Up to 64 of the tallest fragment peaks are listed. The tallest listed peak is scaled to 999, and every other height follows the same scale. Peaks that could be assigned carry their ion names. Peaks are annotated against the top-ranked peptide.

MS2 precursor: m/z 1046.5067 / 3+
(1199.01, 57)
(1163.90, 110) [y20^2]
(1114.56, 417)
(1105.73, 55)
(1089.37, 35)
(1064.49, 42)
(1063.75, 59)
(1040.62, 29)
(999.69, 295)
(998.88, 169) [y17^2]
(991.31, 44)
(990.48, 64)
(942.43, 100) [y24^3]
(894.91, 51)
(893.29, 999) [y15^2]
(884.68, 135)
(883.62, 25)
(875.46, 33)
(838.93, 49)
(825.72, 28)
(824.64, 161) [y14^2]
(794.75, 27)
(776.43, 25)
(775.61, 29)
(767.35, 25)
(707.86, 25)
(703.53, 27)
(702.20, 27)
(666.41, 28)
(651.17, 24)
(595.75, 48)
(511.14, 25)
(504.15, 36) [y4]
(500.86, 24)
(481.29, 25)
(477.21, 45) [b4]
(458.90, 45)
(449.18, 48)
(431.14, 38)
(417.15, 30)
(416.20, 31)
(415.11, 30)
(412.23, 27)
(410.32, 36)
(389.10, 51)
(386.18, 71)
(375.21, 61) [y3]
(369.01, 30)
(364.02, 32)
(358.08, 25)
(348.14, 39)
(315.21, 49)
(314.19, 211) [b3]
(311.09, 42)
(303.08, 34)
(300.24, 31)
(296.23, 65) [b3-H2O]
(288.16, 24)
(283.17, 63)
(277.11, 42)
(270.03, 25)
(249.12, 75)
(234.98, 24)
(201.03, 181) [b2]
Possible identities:
  EALYFTSVTEPDHPFNQMGALREELSR	0.90
Mods: none | Error: +1.9 ppm | Cleavages seen: 9 of 26 | Protein match: Dynamin-like protein A (dynA, P54159) | Residues the ladder does not order: E1-A2, F5-S7, V8-E10, P11-D12, P14-E23, L25-R27

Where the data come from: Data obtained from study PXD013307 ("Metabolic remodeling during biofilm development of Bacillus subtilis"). The material is from Bacillus subtilis subsp. subtilis NCIB 3610 = ATCC 6051 = DSM 10. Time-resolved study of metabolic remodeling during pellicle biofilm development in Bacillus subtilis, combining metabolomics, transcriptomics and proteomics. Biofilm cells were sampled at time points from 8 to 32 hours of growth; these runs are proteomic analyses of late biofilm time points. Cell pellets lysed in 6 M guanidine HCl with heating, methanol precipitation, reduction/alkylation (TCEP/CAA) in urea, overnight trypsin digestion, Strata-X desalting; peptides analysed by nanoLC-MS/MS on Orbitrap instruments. Sample conditions: strain: NCIB 3610; material: pellicle biofilm cells; time: 28 h. Cleaved with trypsin. Ion dissociation was performed by HCD. Fragments were measured at unit resolution, so match them within 0.5 m/z.